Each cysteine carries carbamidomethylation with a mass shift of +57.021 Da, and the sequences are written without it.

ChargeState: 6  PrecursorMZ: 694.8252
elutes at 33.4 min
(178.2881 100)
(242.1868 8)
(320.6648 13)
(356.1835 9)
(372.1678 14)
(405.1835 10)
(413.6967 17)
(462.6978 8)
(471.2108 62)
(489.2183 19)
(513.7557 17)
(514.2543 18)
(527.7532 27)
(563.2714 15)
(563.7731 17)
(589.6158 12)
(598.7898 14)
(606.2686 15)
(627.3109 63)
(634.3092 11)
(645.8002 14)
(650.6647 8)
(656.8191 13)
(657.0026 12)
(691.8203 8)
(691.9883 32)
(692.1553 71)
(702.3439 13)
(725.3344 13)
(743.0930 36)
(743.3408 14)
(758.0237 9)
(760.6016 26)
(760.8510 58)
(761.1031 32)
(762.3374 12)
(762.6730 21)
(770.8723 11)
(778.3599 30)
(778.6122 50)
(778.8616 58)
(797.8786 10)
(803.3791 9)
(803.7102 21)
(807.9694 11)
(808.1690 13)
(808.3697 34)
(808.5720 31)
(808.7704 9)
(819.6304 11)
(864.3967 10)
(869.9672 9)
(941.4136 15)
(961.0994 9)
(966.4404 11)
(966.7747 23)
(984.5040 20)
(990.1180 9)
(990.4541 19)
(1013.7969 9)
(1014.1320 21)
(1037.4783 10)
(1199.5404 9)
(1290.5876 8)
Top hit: KPNYHADDIAAACDTLHEFDLPEHLVVDFSHGNCQK (prob. 90%)
Formula: C181H267N51O59S2
Calculated monoisotopic mass: 4162.8902 Da
Share of listed intensity explained: 54%
Bond coverage: 17 of 35
Taxon: Escherichia coli
Fragment assignments:
- 606.27: y5
- 372.17: y6^2 +H
- 489.22: y8^2 +FS
- 1290.59: y11 +VVD
- 645.80: y11^2
- 702.34: y12^2 +L
- 770.87: y13^2 +H
- 514.25: y13^3
- 589.62: y15^3 +PE
- 627.31: y16^3 +L
- 803.38: y20^3
- 966.44: y24^3
- 990.12: y25^3 +A
- 1013.80: y26^3 +A
- 1037.48: y27^3 +A
- 320.66: b5^2
- 356.18: b6^2 +A
- 413.70: b7^2 +D
- 941.41: b8 +D
- 471.21: b8^2
- 527.75: b9^2 +I
- 563.27: b10^2 +A
- 598.79: b11^2 +A
- 634.31: b12^2 +A
- 762.34: b20^3
- 1199.54: b21^2 +L
- 808.37: b7-H2O
- 405.18: b7-NH3^2
- 462.70: b8-NH3^2
- 691.82: precursor-H2O^6
- 691.99: precursor-NH3^6
- 563.77: b10^2 13C
- 692.16: precursor-NH3^6 13C
- 762.67: b20^3 13C
- 803.71: y20^3 13C
- 966.77: y24^3 13C
- 990.45: y25^3 13C
- 1014.13: y26^3 13C

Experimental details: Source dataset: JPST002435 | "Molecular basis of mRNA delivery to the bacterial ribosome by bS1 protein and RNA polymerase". Derived from Escherichia coli. Sample conditions: fraction: peptide SEC fraction 5. Digestion enzyme: trypsin. Data were collected with HCD fragmentation on Orbitrap Fusion Lumos.